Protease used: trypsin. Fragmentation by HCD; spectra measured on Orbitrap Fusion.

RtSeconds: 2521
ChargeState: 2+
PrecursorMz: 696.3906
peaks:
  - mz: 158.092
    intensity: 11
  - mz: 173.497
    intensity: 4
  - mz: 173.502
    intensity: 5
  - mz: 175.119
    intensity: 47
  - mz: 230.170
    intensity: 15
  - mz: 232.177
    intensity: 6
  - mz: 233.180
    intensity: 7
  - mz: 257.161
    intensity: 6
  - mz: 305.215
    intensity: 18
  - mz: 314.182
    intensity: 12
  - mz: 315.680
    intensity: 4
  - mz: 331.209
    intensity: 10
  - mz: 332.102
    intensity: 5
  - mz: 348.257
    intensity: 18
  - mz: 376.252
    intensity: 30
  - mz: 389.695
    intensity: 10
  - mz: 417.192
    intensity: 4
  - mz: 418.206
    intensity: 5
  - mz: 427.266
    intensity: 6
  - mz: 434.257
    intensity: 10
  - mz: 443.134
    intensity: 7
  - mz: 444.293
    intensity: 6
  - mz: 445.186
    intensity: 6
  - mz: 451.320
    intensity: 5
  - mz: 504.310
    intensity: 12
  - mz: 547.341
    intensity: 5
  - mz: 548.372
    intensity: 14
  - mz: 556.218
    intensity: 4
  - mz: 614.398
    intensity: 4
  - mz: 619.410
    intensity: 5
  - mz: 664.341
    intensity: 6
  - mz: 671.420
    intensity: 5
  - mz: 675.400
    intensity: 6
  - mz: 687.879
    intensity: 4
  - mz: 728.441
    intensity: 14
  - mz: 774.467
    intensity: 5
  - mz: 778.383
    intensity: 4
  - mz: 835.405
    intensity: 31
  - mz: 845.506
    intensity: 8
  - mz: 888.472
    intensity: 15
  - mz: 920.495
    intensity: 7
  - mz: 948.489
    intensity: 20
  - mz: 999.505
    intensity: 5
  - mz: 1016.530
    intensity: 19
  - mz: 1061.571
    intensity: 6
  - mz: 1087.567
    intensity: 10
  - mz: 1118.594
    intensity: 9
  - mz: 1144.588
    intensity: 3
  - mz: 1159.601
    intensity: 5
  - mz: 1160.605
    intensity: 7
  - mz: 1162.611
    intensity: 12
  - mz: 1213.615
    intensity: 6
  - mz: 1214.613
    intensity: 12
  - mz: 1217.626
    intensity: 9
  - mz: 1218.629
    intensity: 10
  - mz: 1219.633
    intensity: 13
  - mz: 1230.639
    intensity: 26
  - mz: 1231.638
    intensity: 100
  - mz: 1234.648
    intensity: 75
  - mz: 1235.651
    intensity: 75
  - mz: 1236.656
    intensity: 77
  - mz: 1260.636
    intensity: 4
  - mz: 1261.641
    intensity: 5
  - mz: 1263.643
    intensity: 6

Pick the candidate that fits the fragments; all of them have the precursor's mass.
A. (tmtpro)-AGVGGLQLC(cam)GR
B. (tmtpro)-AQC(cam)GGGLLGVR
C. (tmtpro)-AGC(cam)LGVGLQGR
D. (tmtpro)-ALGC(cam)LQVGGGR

B, i.e. (tmtpro)-AQC(cam)GGGLLGVR.

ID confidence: near certain, 99%
Peak assignments: 158.092 [y1-17], 175.119 [y1], 257.161 [y2-17], 305.215 [intact tag], 314.182 [y3-17], 331.209 [y3], 332.102 [C(cam)GGG internal], 348.257 [a1], 376.252 [b1], 427.266 [y4-17], 444.293 [y4], 504.310 [b2], 614.398 [y6], 664.341 [b3], 671.420 [y7], 687.879 [p-17^2+], 728.441 [y8], 778.383 [b5], 835.405 [b6], 888.472 [y9], 920.495 [a7], 948.489 [b7], 999.505 [y10-17], 1016.530 [y10], 1061.571 [b8], 1118.594 [b9]